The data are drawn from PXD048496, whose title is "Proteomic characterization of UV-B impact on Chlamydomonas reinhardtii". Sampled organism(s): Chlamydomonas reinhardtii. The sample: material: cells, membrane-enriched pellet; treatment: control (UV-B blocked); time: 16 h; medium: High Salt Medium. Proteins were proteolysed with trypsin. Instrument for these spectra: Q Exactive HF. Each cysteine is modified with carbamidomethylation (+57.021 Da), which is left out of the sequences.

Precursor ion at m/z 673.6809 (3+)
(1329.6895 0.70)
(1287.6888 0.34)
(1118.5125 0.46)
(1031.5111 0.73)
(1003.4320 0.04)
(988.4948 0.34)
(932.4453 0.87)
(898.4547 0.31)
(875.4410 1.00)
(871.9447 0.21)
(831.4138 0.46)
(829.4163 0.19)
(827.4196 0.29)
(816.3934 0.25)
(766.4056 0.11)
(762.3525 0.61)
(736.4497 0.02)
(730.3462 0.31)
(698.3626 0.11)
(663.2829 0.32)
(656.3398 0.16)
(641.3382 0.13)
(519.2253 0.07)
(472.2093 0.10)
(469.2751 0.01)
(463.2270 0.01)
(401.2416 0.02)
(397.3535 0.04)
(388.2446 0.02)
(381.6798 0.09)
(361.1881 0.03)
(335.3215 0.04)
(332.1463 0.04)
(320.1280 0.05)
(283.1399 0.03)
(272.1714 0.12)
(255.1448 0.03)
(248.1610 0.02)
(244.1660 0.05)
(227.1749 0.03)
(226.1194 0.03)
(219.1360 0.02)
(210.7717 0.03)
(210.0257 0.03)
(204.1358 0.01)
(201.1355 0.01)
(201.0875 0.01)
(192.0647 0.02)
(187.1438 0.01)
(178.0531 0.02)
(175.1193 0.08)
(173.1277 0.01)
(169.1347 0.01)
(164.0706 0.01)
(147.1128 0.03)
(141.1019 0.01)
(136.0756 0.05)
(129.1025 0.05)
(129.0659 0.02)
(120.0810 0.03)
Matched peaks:
y1: 175.1193
y2: 272.1714
y7: 730.3462
y9: 932.4453
y10: 1031.5111
b6: 663.2829
b6++: 332.1463
b7: 762.3525
b7++: 381.6798
b8: 875.4410
y2-NH3: 255.1448
b13-NH3: 1329.6895
LI internal: 227.1749
ANP internal: 283.1399
Top hit: HANPNEVLIVTTGSQGEPR
Probability: 90%
Alternative assignments: n/a
Elemental formula: C85H139N27O30
Monoisotopic mass: 2018.0181 Da
Mass error: +1.4 ppm
Cleavages seen: 8 of 18
Organism: Chlamydomonas reinhardtii